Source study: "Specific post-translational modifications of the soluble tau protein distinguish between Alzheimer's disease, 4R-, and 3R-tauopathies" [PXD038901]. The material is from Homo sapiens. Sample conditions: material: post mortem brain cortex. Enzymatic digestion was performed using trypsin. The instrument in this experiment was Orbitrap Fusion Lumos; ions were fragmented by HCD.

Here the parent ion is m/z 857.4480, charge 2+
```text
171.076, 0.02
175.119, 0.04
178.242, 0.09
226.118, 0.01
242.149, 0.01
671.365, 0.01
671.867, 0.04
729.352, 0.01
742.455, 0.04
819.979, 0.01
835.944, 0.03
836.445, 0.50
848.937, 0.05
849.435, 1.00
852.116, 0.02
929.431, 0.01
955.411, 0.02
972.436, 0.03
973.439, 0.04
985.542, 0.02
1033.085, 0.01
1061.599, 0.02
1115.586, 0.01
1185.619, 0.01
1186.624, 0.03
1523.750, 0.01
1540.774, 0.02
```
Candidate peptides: {"(+43.01)-SLERAEAGDNLGALVR": "40%"}
Explained peaks: 175.119 [y1], 742.455 [y7], 985.542 [y10], 1185.619 [y12], 671.365 [y13++], 729.352 [b6], 972.436 [b9], 226.118 [b2-H2O], 955.411 [b9-NH3], 848.937 [precursor-NH3++]